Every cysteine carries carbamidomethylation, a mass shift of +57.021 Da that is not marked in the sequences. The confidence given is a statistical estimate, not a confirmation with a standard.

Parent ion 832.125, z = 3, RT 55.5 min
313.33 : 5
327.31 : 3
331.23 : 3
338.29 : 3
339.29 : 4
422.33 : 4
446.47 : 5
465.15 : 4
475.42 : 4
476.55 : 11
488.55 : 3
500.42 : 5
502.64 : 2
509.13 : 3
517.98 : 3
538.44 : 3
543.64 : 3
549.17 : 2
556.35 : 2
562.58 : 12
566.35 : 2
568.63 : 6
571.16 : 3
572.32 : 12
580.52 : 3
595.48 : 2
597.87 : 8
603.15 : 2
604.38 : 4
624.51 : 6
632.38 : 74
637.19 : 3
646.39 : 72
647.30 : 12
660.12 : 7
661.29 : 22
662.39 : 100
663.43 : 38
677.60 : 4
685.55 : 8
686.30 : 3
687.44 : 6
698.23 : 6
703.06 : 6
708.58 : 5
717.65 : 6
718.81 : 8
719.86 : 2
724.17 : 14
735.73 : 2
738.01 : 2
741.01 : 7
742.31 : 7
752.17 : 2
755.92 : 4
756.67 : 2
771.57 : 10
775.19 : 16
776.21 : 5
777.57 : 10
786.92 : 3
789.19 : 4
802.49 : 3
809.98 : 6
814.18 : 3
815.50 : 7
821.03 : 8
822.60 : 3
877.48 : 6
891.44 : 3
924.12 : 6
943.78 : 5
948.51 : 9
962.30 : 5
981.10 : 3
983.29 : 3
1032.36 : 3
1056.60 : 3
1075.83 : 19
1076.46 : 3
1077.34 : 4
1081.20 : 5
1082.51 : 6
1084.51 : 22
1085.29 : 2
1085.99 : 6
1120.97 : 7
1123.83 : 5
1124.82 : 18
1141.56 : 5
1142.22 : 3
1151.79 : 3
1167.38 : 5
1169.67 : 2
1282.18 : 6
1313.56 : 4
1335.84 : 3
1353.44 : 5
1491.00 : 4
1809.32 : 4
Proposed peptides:
1) LNVPFGILDLSLAPTPEIGDSVAR (high, 90%)
Elemental formula: C113H184N28O35
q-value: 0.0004
Protein match: UPF0210 protein ACWI_17850 (ACWI_17850, A0A1F2PI81)
Organism: Acetobacterium wieringae
Measured neutral mass: 2493.353 Da
Order not fixed by the main ion series: L1-V3, P4-I7, D9-L10, L12-A13, P14-I18, G19-R24
Peaks accounted for: 604.38: y6, 1141.56: y11, 821.03: y16++, 877.48: y17++, 1084.51: y21++, 1082.51: b10, 1169.67: b11, 1075.83: b21++ or y21-H2O++

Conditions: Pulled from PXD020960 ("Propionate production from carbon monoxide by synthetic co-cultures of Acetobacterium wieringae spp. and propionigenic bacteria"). The study covers Acetobacterium wieringae and Anaerotignum neopropionicum DSM 3847. Sample details: strain: Acetobacterium wieringae strain JM + Anaerotignum neopropionicum DSM 3847; material: cell pellet; treatment: carbon monoxide with 20 mM acetate; medium: basal medium with 1 mM formate, 0.1 g/L yeast extract, 20 mM acetate, CO/N2/CO2 (50:30:20) headspace; time: day 4; extract: SDS lysate, in-gel trypsin digest; fraction: gel slice 2. Proteins were subjected to digestion with trypsin. Instrument used: LTQ Orbitrap. Fragmentation used: CID. Fragment masses are of low resolution, good to about 0.5 m/z.